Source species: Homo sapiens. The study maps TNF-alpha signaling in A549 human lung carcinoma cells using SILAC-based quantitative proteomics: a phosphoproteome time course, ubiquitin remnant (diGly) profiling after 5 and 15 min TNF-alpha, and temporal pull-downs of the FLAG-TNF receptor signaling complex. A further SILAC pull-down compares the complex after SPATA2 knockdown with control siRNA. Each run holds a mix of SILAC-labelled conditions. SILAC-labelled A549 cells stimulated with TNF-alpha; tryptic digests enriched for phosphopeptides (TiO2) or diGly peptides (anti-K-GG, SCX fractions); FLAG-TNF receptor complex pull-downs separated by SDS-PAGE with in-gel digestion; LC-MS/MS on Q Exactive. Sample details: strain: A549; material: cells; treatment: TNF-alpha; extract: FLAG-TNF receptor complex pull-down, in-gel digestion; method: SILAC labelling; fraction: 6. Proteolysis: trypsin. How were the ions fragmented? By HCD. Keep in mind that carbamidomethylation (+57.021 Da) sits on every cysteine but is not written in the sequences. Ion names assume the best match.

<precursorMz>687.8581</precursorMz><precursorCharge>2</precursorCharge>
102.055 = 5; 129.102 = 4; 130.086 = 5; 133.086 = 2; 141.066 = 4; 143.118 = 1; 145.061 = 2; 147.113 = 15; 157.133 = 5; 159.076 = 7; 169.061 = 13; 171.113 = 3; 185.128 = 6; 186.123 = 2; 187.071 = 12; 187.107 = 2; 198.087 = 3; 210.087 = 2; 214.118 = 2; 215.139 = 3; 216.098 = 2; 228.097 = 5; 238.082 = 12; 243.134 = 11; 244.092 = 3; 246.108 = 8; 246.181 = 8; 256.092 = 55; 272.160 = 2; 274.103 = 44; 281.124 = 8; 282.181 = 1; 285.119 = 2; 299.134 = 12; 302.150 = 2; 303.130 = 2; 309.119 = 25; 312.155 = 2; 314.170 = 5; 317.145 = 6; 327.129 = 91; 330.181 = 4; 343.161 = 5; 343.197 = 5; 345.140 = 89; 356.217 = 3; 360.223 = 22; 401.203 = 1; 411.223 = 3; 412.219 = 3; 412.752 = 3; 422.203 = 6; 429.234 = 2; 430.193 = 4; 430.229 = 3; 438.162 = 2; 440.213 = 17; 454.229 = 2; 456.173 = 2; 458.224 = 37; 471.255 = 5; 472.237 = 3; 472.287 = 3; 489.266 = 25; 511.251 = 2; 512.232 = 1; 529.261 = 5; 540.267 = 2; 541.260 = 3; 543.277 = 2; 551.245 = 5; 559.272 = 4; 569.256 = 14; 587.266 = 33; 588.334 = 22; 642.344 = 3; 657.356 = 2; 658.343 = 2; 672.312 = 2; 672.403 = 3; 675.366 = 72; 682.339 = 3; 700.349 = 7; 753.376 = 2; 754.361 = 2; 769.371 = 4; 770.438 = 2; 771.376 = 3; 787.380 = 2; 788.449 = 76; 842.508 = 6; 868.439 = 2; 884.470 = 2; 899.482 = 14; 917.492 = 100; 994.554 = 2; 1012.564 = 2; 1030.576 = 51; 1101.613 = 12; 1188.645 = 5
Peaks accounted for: 102.055 a1 | 129.102 y1-H2O | 130.086 y1-NH3 | 145.061 GS internal | 147.113 y1 | 157.133 AL-CO internal | 159.076 a2 | 169.061 b2-H2O | 185.128 AL internal | 186.123 NV-CO internal | 187.071 b2 | 187.107 SV internal | 198.087 GSA-H2O internal | 214.118 NV internal | 215.139 LE-CO internal | 216.098 GSA internal | 243.134 LE internal | 244.092 EN internal | 246.108 a3 | 246.181 y2 | 256.092 b3-H2O | 272.160 SAL internal | 274.103 b3 | 314.170 ALE internal | 317.145 a4 | 327.129 b4-H2O | 343.161 VEN internal | 343.197 y3-NH3 | 345.140 b4 | 356.217 LEL internal | 360.223 y3 | 401.203 SALE internal | 429.234 ELSV internal | 430.193 SVEN internal | 430.229 a5 | 440.213 b5-H2O | 458.224 b5 | 471.255 y4-H2O | 472.237 y4-NH3 | 489.266 y4 | 559.272 a6 | 569.256 b6-H2O | 587.266 b6 | 588.334 y5 | 657.356 y6-H2O | 658.343 y6-NH3 | 675.366 y6 | 682.339 b7-H2O | 700.349 b7 | 769.371 b8-H2O | 770.438 y7-H2O | 787.380 b8 | 788.449 y7 | 868.439 b9-H2O | 899.482 y8-H2O | 917.492 y8 | 1012.564 y9-H2O | 1030.576 y9 | 1101.613 y10 | 1188.645 y11
Proposed peptides:
1) [Acetyl]-SGSALELSVENVK, probability 0.99
PTMs: acetylation on the N-terminus
Formula: C58H99N15O23
Monoisotopic mass: 1373.7038 Da
Precursor mass error: -1.6 ppm
Backbone bonds with an ion: 11 of 12
Protein: Protein phosphatase 1B (PPM1B, O75688)
Species: Homo sapiens
Neutral mass: 1373.702 Da
Stretches of unproven order: S1-G2